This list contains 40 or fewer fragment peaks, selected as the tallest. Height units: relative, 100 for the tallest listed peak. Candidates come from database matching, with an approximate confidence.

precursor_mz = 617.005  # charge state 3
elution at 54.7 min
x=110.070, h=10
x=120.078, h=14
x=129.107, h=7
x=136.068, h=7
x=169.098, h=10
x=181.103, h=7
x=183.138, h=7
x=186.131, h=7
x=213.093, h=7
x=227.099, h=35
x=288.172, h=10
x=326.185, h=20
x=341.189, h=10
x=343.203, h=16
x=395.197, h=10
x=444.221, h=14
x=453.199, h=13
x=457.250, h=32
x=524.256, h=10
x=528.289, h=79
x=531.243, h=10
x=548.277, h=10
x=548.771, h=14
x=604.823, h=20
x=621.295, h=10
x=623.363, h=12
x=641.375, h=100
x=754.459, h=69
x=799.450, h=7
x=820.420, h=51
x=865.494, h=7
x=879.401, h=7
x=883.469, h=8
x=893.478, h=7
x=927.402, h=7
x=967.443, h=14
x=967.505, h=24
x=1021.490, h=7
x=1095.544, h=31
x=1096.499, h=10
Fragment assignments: y3 = 343.203, y4 = 457.250, y5 = 528.289, y6 = 641.375, y7 = 754.459, b8 = 820.420, b9 = 967.505, b10 = 1095.544, b10++ = 548.277, b11++ = 604.823, y3-NH3 = 326.185, y8-NH3 = 865.494, internal AP = 169.098, internal PAFQ = 444.221, internal PEPE = 453.199, imm. F = 120.078
Best candidate: KAPEPEPAFQILANPAR
How sure: very likely, 90%
Mods: none; Backbone bonds with an ion: 7 of 16

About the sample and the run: The study asks how after-ripening, which reduces grain dormancy, changes phosphosignaling in barley embryos during water imbibition. Freshly harvested and after-ripened half-grains were imbibed for 0, 1, 3 and 10 h, and the phosphoproteomes of the dissected embryos were compared. The protein sample was treated with trypsin for digestion. What were the spectra measured on? TripleTOF 5600.